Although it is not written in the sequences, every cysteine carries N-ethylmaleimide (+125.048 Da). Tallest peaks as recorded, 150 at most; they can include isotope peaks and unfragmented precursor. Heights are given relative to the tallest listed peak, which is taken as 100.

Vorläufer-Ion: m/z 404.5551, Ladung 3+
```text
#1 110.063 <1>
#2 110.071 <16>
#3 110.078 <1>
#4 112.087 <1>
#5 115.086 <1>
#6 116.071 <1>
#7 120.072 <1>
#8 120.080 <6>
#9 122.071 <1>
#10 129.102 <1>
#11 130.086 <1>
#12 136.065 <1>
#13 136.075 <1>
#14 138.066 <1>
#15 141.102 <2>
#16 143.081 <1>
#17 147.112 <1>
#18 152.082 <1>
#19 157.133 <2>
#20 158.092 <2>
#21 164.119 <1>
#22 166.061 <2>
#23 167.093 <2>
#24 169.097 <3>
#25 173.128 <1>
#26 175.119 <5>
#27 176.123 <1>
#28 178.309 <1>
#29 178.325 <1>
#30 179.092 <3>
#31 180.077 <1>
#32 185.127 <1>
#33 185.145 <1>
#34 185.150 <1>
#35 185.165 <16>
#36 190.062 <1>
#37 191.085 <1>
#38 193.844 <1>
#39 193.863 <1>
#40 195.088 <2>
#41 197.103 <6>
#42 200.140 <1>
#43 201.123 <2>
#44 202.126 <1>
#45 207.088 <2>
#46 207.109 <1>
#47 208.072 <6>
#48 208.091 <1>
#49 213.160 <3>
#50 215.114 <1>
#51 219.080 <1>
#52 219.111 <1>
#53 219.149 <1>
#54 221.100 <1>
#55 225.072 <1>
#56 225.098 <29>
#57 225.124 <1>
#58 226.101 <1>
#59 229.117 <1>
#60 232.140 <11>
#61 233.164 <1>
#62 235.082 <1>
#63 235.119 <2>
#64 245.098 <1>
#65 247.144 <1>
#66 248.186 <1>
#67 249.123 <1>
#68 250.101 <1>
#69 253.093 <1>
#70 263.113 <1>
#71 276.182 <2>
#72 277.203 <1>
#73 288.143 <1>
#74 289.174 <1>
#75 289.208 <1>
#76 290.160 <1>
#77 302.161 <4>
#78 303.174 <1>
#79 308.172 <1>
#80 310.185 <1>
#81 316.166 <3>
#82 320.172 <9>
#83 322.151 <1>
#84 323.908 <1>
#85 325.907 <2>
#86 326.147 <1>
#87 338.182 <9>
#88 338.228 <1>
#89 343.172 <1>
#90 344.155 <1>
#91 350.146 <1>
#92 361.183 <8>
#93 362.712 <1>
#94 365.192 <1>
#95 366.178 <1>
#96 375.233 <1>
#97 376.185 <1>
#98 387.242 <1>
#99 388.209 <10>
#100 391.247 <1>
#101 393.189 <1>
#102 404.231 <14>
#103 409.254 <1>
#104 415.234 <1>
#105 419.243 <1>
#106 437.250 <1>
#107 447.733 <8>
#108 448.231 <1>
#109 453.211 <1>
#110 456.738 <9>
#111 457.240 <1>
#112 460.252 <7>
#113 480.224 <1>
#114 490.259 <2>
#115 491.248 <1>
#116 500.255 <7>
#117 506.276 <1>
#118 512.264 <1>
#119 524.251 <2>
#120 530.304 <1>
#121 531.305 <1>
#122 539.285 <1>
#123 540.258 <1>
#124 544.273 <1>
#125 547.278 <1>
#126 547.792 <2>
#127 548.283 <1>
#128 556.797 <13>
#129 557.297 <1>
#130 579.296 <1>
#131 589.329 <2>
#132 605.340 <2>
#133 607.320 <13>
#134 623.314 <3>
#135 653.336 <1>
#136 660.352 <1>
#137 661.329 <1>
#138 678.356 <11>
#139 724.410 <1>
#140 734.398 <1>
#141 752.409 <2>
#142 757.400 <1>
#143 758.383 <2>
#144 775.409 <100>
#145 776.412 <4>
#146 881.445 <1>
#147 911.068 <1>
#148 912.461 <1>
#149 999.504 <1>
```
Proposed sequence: VLSHPAFVEGR (firm)
Calculated mass: 1210.6459 Da | Error: -2.0 ppm | Share of listed intensity explained: 79% | Bond coverage: 10 of 10 | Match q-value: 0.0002 | Measured neutral mass: 1210.643 Da
Annotated peaks: 775.409 (y7), 225.098 (int SH), 185.165 (a2), 110.071 (imm. H), 607.320 (y5), 556.797 (y10++), 678.356 (y6), 232.140 (y2), 388.209 (y7++), 338.182 (int LSH), 456.738 (y8++), 320.172 (int LSH-H2O), 447.733 (y8-H2O++), 361.183 (y3), 460.252 (y4), 500.255 (y9++), 197.103 (int SH-CO), 120.080 (imm. F), 175.119 (y1), 776.412 (y7 iso1), 169.097 (int PA), 213.160 (b2), 316.166 (int PAF), 752.409 (b7), 141.102 (int PA-CO), 605.340 (b6), 201.123 (int LS), 235.119 (int HP), 758.383 (y7-NH3), 207.088 (int SH-H2O), 158.092 (y1-NH3), 547.792 (y10-H2O++), 912.461 (y8), 415.234 (int PAFV), 393.189 (int SHPA), 437.250 (b4), 409.254 (a4), 303.174 (b6++), 724.410 (a7), 757.400 (y7-H2O), 544.273 (int PAFVE), 215.114 (y2-NH3), 419.243 (b4-H2O), 176.123 (y1 iso1), 660.352 (y6-H2O), 557.297 (y10++ iso1), 202.126 (int LS iso1), 343.172 (y3-H2O), 344.155 (y3-NH3), 491.248 (y9-H2O++), 219.149 (int FV-CO), 457.240 (y8++ iso1), 322.151 (int SHP), 208.091 (int SH-H2O iso1), 376.185 (int FVE), 999.504 (y9), 247.144 (int FV), 734.398 (b7-H2O), 173.128 (int LS-CO), 112.087 (imm. R-NH3), 219.111 (int AF), 661.329 (y6-NH3), 448.231 (y8-H2O++ iso1), 226.101 (int SH iso1), 229.117 (int VE)

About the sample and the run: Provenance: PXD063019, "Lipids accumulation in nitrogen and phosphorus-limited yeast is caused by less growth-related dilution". The study's record names Yarrowia lipolytica and Rhodotorula toruloides. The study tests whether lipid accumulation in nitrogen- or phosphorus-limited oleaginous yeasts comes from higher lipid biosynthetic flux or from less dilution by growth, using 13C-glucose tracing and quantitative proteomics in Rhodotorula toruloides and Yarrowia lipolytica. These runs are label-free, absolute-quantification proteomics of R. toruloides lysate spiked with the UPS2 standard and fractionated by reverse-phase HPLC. Sample details: strain: IFO0880; material: cells; method: label-free data-dependent acquisition, Orbitrap Fusion Lumos. Digestion of the proteins employed trypsin. Frag. method: HCD.